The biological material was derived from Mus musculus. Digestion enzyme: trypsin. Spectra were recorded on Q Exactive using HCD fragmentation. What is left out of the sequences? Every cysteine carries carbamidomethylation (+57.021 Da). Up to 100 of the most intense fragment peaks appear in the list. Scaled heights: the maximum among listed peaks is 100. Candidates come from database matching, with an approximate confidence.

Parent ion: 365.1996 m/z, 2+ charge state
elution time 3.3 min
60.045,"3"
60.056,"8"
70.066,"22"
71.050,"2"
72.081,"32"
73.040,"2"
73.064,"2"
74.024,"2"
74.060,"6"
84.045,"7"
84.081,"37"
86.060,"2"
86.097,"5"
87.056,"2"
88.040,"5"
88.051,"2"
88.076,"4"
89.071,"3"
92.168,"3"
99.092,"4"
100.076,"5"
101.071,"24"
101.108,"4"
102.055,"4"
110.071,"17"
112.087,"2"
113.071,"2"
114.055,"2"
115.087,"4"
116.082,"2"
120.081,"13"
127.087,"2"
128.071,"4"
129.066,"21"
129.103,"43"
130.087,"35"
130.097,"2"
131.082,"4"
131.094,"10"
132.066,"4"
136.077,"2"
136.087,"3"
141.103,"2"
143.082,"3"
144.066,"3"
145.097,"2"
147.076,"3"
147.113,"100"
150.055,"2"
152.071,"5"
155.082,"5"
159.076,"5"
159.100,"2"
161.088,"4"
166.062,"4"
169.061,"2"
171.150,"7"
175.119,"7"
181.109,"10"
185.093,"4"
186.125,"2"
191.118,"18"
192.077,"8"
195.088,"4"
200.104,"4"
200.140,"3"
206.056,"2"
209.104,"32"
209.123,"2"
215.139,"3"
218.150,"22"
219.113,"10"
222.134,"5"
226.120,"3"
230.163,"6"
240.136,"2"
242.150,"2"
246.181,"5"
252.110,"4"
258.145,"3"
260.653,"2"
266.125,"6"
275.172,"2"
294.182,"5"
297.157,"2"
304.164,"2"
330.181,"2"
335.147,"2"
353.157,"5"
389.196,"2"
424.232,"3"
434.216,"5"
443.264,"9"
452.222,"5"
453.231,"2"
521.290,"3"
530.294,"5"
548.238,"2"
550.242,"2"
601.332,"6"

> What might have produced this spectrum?
GAASPAQK
Certainty: very likely, 90%

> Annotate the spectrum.
60.045 -> immonium S | 70.066 -> immonium P | 84.045 -> immonium Q-NH3 | 84.081 -> immonium K-NH3 | 101.071 -> a2 | 101.108 -> immonium K | 129.066 -> b2 | 129.103 -> y1-H2O | 130.087 -> y1-NH3 | 147.113 -> y1 | 200.104 -> b3 | 222.134 -> y4^2+ | 258.145 -> y2-NH3 | 275.172 -> y2 | 297.157 -> internal PAQ | 443.264 -> y4 | 530.294 -> y5 | 601.332 -> y6